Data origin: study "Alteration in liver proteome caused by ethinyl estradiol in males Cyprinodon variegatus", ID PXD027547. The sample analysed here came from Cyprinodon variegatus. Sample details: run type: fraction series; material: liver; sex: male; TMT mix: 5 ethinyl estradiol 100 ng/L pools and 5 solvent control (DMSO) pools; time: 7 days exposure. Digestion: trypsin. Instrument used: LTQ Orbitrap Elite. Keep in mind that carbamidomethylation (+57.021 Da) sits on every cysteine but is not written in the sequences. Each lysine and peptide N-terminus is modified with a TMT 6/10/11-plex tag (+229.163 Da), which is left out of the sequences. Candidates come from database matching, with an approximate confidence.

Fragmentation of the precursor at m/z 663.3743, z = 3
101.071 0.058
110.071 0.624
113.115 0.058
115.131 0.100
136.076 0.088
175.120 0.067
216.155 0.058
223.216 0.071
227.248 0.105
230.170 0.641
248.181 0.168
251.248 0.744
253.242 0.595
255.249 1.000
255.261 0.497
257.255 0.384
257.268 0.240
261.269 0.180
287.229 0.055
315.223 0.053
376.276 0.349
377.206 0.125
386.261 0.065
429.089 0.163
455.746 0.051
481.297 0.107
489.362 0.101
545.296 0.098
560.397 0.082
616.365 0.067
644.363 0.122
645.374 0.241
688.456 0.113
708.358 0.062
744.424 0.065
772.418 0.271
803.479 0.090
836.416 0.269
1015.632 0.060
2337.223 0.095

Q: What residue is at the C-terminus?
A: K = lysine.

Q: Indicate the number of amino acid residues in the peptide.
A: 13 residues long.

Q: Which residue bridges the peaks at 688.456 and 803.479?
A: For a gap of 115.023, the match is aspartate (D), with residue mass 115.027.

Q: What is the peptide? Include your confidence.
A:
- M[+15.9949]PAYQHLVDQAIK | 99%

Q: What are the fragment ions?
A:
101.071,imm(Q)
110.071,imm(H)
136.076,imm(Y)
230.170,cleaved tag
376.276,y1
377.206,b1
481.297,b3-CH4SO
489.362,y2
545.296,b3
560.397,y3
644.363,b4-CH4SO
688.456,y4
708.358,b4
772.418,b5-CH4SO
803.479,y5
836.416,b5
1015.632,y7